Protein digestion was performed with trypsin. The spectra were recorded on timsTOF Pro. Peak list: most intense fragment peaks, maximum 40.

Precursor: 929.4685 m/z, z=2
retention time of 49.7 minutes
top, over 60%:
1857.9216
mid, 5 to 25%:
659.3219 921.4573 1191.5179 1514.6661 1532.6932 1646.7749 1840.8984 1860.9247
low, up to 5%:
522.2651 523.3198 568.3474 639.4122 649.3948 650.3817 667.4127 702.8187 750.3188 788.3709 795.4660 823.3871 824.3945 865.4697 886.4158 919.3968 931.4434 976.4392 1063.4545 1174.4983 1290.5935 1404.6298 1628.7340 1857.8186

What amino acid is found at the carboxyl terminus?
Lysine (K)

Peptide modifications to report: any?
No modification to report.

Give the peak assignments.
522.2651	y4
659.3219	y5 +H
788.3709	y6 +E
919.3968	y7 +M
976.4392	y8 +G
1063.4545	y9 +S
1191.5179	y10 +Q
1290.5935	y11 +V
1404.6298	y12 +N
702.8187	y12^2
1532.6932	y13 +Q
823.3871	y14^2 +L
568.3474	b5
667.4127	b6 +V
795.4660	b7 +Q
1174.4983	y10-NH3
1514.6661	y13-H2O
1628.7340	y14-NH3
649.3948	b6-H2O
650.3817	b6-NH3
865.4697	b8-NH3
1857.9216	precursor

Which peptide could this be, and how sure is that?
VLLQNVQSGMEHNFNK
Match confidence: near certain
Other candidates: none found

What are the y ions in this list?
y4, y5, y6, y7, y8, y9, y10, y11, y12, y13 and y14.

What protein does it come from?
Metalloendopeptidase (LOC110499430, A0A8C7PQZ8, Oncorhynchus mykiss), residues 180 to 195; the same sequence is also encoded elsewhere (other genes: 2).

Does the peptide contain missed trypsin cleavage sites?
It has none.

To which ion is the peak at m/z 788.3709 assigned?
For m/z 788.3709, the assignment is y6: the last 6 residues (EHNFNK), charge 1+.